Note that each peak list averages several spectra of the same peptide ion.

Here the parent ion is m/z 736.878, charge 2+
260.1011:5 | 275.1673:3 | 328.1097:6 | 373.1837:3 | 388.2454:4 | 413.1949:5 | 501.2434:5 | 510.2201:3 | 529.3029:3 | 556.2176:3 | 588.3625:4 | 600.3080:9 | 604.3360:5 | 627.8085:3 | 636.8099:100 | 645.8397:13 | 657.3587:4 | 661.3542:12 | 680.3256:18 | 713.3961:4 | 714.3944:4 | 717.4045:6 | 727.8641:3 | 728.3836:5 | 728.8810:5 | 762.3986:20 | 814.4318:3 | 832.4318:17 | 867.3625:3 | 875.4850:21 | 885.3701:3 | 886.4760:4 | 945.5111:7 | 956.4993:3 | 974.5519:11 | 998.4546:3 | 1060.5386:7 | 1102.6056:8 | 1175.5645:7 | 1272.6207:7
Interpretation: LSPDDIDESIIAGK
Chance of being right: 99%
Formula: C63H105N15O25; Theoretical neutral mass: 1471.7406 Da; Explained intensity: 57%
Explained peaks: 275.1673 [y3]; 328.1097 [internal PDD]; 388.2454 [y4]; 413.1949 [b4]; 556.2176 [internal PDDID]; 588.3625 [y6]; 627.8085 [y12-H2O 2+]; 636.8099 [y12 2+]; 680.3256 [y13 2+]; 717.4045 [y7]; 727.8641 [precursor-H2O 2+]; 832.4318 [y8]; 867.3625 [b8-H2O]; 885.3701 [b8]; 945.5111 [y9]; 1060.5386 [y10]; 1175.5645 [y11]; 1272.6207 [y12]

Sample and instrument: The material is from Zea mays. The method of fragmentation was CID.